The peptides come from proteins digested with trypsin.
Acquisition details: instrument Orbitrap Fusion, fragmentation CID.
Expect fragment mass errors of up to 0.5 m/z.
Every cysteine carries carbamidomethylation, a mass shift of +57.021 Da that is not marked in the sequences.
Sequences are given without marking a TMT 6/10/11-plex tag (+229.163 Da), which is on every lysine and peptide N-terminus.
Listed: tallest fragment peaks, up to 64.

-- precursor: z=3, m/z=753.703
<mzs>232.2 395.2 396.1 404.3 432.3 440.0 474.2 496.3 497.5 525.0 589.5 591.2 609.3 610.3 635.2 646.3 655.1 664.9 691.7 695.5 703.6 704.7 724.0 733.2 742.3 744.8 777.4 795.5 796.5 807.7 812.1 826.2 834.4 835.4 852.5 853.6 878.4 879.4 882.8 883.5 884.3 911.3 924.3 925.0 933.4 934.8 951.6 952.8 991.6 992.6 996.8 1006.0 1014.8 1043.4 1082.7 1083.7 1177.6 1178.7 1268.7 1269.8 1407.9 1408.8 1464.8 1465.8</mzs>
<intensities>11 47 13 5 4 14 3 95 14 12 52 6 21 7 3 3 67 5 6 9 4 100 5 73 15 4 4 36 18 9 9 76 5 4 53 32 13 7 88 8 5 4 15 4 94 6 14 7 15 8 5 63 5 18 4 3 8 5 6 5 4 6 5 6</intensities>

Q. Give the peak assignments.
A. 232.2 y_2 +GR, 395.2 y_3 +Y, 496.3 y_4 +T, 609.3 y_5 +L, 795.5 y_6 +W, 852.5 y_7 +G, 951.6 y_8 +V, 1082.7 y_9 +M, 1268.7 y_11 +GE, 691.7 y_12++ +L, 432.3 b_2 +MA, 878.4 b_7, 440.0 b_7++, 991.6 b_8 +L, 525.0 b_9++ +G, 1177.6 b_10 +E, 589.5 b_10++, 655.1 b_11++ +M, 704.7 b_12++ +V, 1464.8 b_13 +G, 733.2 b_13++, 826.2 b_14++ +W, 882.8 b_15++ +L, 933.4 b_16++ +T, 1043.4 b_18++ +YG, 777.4 y_6-H2O, 695.5 b_12-H2O++, 724.0 b_13-H2O++, 404.3 a_2, 396.1 y_3 isotope, 497.5 y_4 isotope, 610.3 y_5 isotope, 796.5 y_6 isotope, 853.6 y_7 isotope, 879.4 b_7 isotope, 952.8 y_8 isotope, 992.6 b_8 isotope, 1083.7 y_9 isotope, 1178.7 b_10 isotope, 1269.8 y_11 isotope, 1465.8 b_13 isotope

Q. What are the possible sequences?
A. MASCGAALGEMVGWLTYGR 0.99

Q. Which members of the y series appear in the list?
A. y2, y3, y4, y5, y6, y7, y8, y9, y11 and y12.

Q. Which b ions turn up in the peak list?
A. b2, b7, b8, b9, b10, b11, b12, b13, b14, b15, b16 and b18.